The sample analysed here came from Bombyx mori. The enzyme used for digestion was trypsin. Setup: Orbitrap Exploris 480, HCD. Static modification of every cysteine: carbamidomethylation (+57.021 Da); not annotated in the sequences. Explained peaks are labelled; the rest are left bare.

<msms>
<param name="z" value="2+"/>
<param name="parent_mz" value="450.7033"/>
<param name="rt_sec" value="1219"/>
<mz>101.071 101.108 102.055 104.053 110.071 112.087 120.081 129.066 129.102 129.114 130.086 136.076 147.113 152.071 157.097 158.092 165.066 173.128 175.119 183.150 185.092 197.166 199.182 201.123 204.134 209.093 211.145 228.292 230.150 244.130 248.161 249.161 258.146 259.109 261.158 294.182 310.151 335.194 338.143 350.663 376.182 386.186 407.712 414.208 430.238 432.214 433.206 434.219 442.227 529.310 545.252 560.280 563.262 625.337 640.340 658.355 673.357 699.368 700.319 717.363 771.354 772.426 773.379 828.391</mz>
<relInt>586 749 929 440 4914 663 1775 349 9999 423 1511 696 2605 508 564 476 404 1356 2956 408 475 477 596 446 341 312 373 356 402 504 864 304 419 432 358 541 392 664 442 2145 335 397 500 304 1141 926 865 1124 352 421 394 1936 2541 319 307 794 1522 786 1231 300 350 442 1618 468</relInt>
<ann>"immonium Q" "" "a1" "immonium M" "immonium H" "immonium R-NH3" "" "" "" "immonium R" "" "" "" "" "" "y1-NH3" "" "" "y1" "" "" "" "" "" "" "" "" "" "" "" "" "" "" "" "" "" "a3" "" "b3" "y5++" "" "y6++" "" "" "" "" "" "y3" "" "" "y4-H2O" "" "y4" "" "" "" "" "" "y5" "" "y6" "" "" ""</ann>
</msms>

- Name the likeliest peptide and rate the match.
  (ac)-SAHEQMR (confidence 0.99)

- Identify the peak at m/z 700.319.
  The ion y5 gives the peak at m/z 700.319; it corresponds to the last 5 residues (HEQMR), charge 1+.

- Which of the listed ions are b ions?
  b3.

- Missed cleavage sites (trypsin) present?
  None present.

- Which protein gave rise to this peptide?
  Transient receptor potential ion channel (BmTRPA3, W8VYR7), residues 44 to 50; number of other genes with the same peptide: 1.